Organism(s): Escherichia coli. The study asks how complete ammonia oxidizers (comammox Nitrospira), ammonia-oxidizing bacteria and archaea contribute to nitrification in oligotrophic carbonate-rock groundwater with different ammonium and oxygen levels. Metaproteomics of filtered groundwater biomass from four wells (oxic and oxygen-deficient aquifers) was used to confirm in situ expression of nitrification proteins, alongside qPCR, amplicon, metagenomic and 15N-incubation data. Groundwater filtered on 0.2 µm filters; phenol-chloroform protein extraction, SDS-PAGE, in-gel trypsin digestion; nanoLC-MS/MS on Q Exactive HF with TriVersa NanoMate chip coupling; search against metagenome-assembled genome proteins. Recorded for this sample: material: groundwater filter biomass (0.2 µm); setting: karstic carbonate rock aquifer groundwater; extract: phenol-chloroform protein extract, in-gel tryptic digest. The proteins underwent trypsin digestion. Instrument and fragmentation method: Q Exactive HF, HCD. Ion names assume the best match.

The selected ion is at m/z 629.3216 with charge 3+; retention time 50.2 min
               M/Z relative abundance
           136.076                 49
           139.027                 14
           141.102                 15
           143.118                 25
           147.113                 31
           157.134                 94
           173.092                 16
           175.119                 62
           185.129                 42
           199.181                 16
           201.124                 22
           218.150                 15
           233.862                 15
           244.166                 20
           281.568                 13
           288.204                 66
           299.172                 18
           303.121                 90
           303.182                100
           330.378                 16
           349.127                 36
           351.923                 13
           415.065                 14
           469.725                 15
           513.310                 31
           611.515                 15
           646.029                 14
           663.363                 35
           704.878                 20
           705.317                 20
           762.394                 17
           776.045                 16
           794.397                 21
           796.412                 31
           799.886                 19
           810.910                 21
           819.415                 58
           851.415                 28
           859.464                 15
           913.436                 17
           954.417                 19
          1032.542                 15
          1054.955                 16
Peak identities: y1 (175.119), y2 (288.204), y8++ (513.310), y11++ (663.363), y13++ (794.397), y14++ (851.415), b2 (185.129), b3 (299.172), b14++ (799.886), y13-CH4SO++ (762.394), y14-CH4SO++ (819.415), a2 (157.134)
Rank 1: ALNS[Formyl]M[Oxidation]GQDLERPLELR [weak]
Neutral mass: 1884.943 Da